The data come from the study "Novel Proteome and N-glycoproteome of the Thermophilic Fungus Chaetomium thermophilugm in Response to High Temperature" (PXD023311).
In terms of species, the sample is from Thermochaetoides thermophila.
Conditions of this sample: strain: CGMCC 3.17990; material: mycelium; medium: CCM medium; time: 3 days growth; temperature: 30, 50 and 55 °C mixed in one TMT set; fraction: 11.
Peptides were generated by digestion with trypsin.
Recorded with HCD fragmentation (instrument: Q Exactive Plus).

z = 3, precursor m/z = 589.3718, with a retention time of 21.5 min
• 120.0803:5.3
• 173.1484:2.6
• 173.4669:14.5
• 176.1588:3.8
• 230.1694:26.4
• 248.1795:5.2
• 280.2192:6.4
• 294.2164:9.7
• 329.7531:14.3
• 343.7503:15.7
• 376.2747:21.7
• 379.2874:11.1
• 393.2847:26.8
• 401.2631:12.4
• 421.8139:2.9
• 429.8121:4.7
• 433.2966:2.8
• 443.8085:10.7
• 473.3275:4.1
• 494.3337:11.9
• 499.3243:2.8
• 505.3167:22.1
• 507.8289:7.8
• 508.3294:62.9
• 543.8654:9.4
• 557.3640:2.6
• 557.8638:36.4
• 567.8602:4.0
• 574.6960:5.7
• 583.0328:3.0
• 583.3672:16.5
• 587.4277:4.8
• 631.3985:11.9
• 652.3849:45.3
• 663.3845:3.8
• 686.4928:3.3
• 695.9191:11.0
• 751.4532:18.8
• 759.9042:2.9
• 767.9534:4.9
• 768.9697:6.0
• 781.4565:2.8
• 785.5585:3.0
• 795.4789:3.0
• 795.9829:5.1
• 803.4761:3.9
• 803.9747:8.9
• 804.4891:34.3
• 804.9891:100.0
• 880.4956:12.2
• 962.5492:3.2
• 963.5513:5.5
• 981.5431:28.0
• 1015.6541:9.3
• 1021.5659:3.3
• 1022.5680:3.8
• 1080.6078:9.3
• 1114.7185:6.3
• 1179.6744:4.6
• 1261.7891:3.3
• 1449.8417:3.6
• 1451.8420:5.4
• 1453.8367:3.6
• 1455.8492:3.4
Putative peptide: (tmt)-K(tmt)VVTEVFEK(tmt) (prob. 99%)
Mods: a TMT 6/10/11-plex tag on the N-terminus, a TMT 6/10/11-plex tag on K1 and a TMT 6/10/11-plex tag on K9 | Calculated mass: 1765.0958 Da | Precursor error: -1.3 ppm | Matched intensity: 56% | Bonds covered: 8 of 8 | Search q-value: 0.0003 | Protein match: 3-isopropylmalate dehydrogenase (CTHT_0023800, G0S522) | Measured neutral mass: 1765.094 Da
Assignments:
imm F	120.0803
whole tag	230.1694
b1++	294.2164
b2++	343.7503
y1	376.2747
b3++	393.2847
b4++	443.8085
b5-H2O++	499.3243
y2	505.3167
b5++	508.3294
b6++	557.8638
precursor-H2O+++	583.3672
b1	587.4277
b7++	631.3985
y3	652.3849
b2	686.4928
b8++	695.9191
y4	751.4532
b3	785.5585
y5	880.4956
y6	981.5431
b5	1015.6541
y7	1080.6078
b6	1114.7185
y8	1179.6744
b7	1261.7891